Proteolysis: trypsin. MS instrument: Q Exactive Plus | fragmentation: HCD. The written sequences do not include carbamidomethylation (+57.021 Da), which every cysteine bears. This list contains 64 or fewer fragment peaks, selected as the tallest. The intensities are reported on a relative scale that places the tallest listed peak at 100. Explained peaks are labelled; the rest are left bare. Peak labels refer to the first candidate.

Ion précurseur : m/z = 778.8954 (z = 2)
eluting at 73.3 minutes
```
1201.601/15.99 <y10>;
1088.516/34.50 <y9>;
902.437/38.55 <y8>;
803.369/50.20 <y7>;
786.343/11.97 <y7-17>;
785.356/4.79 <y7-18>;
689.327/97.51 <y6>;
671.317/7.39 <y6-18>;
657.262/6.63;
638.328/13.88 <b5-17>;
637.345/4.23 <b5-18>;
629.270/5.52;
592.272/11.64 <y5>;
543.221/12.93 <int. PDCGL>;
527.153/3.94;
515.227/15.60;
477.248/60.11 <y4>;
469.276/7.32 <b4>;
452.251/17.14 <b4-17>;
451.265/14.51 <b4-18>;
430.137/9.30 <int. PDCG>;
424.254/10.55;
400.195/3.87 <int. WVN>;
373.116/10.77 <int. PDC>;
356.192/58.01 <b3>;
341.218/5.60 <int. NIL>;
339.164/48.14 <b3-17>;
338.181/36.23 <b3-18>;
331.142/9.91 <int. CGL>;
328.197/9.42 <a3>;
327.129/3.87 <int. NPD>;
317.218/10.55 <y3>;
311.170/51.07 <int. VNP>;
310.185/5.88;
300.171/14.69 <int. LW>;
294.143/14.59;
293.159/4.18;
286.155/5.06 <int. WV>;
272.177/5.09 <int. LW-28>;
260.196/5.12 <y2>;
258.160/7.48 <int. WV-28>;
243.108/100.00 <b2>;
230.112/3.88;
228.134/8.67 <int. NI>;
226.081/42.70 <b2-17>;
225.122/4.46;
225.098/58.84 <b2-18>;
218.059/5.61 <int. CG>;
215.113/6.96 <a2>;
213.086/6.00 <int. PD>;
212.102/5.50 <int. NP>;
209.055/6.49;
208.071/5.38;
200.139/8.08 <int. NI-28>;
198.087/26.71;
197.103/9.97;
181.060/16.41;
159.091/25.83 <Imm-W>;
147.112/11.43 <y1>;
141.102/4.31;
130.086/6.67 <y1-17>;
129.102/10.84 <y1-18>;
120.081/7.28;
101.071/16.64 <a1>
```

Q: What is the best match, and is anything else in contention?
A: QNILWVNPDCGLK (firm)

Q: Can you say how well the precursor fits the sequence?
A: The calculated m/z is 778.8981, so the error is -3.5 ppm.